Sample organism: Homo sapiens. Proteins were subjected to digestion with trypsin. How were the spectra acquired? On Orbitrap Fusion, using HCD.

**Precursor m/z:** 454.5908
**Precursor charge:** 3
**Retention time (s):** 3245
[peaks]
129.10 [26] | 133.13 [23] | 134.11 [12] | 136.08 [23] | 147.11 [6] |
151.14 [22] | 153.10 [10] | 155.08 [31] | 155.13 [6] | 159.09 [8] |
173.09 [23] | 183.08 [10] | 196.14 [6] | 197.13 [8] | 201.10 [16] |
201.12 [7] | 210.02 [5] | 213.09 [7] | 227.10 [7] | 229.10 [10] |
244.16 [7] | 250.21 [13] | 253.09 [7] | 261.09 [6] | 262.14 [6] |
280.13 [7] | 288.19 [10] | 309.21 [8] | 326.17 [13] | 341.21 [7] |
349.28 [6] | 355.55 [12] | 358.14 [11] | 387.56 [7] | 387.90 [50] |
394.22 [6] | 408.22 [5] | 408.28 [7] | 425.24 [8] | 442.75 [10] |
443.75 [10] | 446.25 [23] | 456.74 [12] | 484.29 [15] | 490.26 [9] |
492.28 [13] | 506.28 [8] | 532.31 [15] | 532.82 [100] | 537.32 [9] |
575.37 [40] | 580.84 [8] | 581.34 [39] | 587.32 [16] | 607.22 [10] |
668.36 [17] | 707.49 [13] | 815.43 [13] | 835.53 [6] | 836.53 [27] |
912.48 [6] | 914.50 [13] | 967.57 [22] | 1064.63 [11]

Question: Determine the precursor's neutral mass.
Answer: The m/z less the proton mass (1.00728), all multiplied by 3, is 1360.751 Da.

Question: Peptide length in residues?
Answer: It has 12 residues.

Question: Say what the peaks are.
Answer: 151.14: y1, 250.21: y2, 349.28: y3, 575.37: y5, 288.19: y5++, 707.49: y6, 836.53: y7, 967.57: y8, 484.29: y8++, 1064.63: y9, 532.82: y9++, 355.55: y9+++, 581.34: y10++, 387.90: y10+++, 133.13: y1-H2O, 134.11: y1-NH3, 183.08: b2-H2O, 280.13: b3-H2O, 173.09: a2, 326.17: int. PEV, 358.14: int. PME, 425.24: int. PEVV, 490.26: int. PMEK[Label:2H(4)], 587.32: int. PPMEK[Label:2H(4)]

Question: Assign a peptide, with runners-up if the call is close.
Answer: {"EAPPMEK[Label:2H(4)]PEVVK[Label:2H(4)]": "high, 99%"}